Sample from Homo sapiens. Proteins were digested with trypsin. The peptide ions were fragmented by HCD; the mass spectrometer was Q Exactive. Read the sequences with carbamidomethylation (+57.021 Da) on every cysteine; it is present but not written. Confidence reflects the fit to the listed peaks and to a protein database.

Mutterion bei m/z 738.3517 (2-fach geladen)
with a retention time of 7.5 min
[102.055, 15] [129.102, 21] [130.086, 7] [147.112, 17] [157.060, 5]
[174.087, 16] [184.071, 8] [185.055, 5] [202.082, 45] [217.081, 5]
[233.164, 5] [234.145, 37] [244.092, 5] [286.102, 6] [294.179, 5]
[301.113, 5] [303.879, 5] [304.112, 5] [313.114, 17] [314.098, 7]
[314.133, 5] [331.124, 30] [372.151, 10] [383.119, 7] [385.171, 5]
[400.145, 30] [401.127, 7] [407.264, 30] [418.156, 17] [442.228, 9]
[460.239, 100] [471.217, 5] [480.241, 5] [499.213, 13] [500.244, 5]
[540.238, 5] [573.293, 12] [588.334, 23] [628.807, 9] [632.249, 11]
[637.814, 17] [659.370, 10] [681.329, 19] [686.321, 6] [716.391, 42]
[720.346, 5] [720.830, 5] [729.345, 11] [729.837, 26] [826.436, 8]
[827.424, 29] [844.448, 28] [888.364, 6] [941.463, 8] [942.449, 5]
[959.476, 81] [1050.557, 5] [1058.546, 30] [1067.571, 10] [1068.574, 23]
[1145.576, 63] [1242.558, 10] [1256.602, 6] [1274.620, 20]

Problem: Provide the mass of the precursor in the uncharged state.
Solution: Applying (m/z − 1.00728) × 2 yields 1474.689 Da.

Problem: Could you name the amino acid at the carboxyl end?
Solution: K (lysine).

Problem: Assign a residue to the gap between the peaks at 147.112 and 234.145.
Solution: The distance between the peaks is 87.033, which fits the residue mass of serine (S), 87.032.

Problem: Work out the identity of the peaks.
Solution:
147.112 y1
234.145 y2
460.239 y4
588.334 y5
659.370 y6
716.391 y7
844.448 y8
959.476 y9
480.241 y9^2+
1058.546 y10
1145.576 y11
573.293 y11^2+
1274.620 y12
637.814 y12^2+
681.329 y13^2+
202.082 b2
331.124 b3
418.156 b4
632.249 b6
888.364 b9
1242.558 b12
129.102 y1-18
130.086 y1-17
442.228 y4-18
826.436 y8-18
827.424 y8-17
941.463 y9-18
942.449 y9-17
1256.602 y12-18
628.807 y12-18^2+
184.071 b2-18
185.055 b2-17
313.114 b3-18
314.098 b3-17
400.145 b4-18
401.127 b4-17
499.213 b5-18
174.087 a2
729.345 prec-18^2+
729.837 prec-17^2+
217.081 int SE
244.092 int DQ
286.102 int SES-18
301.113 int DQG
304.112 int SES
314.133 int PES
372.151 int DQGA
102.055 imm E

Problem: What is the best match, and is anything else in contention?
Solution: NSESVDQGAKPESK [99%]

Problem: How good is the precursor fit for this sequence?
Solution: -0.8 ppm, based on a calculated m/z of 738.3523.

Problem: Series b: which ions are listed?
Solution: b2, b3, b4, b6, b9 and b12.

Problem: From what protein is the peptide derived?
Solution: Protein FAM114A2 (FAM114A2, Q9NRY5), residues 29 to 42.